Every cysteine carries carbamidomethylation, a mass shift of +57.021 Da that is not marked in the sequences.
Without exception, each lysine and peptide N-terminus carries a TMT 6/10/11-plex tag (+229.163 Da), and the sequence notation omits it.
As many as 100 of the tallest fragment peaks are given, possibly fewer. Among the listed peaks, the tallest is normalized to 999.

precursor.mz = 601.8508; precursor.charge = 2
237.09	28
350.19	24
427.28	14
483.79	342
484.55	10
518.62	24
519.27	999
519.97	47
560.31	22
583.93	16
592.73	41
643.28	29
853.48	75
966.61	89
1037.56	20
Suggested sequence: VANEPILAF - fairly high, 90%
Mods: only the fixed ones
Chemical formula: C54[13C]4H92N11[15N]O15
Explained intensity: 18%
Measured neutral mass: 1201.687 Da
Order not shown by the fragments: V1-E4, P5-I6
Interpreted peaks: 966.61 b7, 853.48 b6, 592.73 prec-H2O++, 643.28 b4, 237.09 y2, 350.19 y3, 560.31 y5, 1037.56 b8

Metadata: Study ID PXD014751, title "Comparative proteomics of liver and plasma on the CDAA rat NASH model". Source species: Rattus norvegicus. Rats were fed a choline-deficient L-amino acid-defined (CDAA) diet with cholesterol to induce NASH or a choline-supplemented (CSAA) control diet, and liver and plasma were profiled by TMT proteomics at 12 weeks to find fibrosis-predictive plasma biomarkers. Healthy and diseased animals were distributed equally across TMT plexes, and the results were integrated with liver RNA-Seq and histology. Sample details: strain: Han Wistar (RjHan:WI); time: 12 weeks on diet; diet: CDAA and CSAA animals mixed in one TMT plex. The proteins underwent trypsin digestion. Precursors were fragmented using CID; instrument: Orbitrap Fusion Lumos. The fragment scans are low resolution (about ±0.5 m/z).